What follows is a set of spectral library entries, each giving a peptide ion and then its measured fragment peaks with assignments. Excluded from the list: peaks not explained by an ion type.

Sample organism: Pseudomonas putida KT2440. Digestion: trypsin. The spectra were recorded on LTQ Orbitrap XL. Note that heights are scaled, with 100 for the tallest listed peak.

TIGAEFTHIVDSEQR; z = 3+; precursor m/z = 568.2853
120.081 (8.1%) <imm(F)>
175.119 (7.6%) <y1>
187.143 (100.0%) <a2>
215.139 (12.8%) <b2>
258.108 (4.7%) <int. EQ>
303.177 (6.5%) <y2>
492.247 (4.8%) <y8++>
519.248 (7.0%) <y4>
733.345 (18.5%) <y6>
744.853 (39.8%) <y13++>
846.434 (11.2%) <y7>
983.483 (7.3%) <y8>
Estimated probability: 99%